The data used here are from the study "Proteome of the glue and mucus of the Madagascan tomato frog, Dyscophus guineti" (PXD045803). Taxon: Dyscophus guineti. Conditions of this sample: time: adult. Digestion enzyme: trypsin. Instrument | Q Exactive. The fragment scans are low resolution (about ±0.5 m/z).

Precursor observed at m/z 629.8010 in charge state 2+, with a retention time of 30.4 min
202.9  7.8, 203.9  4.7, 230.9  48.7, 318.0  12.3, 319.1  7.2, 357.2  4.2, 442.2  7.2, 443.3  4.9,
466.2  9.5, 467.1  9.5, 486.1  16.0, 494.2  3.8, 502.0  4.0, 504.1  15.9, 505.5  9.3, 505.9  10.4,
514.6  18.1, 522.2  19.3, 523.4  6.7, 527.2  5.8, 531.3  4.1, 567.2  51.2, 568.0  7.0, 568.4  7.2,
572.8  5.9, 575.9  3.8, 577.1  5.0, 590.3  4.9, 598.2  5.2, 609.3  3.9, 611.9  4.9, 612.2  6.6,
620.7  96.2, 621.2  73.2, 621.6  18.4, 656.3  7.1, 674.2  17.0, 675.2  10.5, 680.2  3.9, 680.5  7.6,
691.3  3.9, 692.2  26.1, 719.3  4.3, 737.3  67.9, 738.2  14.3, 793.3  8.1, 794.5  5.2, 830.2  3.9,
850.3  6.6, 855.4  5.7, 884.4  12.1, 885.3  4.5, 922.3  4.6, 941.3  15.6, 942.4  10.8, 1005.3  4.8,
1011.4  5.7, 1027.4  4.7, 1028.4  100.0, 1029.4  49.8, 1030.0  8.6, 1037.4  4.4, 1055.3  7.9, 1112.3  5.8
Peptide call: TESGFGITFN(deam)GK
Match probability: 99%
Elemental formula: C56H83N13O20
Calculated mass: 1257.5877 Da
Matched intensity: 72%
Observed mass: 1257.587 Da
Stretches of unproven order: T1-E2
Annotated peaks:
  1028.4 y10
  620.7 p-H2O 2+
  737.3 y7
  567.2 y5
  1029.4 y10 M+1
  230.9 b2
  692.2 b7
  522.2 b5
  514.6 y10 2+
  674.2 b7-H2O
  504.1 b5-H2O
  941.3 y9
  738.2 y7 M+1
  318.0 b3
  884.4 y8
  942.4 y9 M+1
  505.9 y10-H2O 2+
  466.2 y4
  793.3 b8
  1055.3 b10
  202.9 a2
  319.1 y3
  568.0 y5 M+1
  523.4 b5 M+1
  1112.3 b11
  1011.4 y10-NH3
  794.5 b8 M+1
  1027.4 a10
  922.3 b9-H2O
  885.3 y8 M+1
  1037.4 b10-H2O
  719.3 y7-H2O
  357.2 b4-H2O
  680.2 y6
  494.2 a5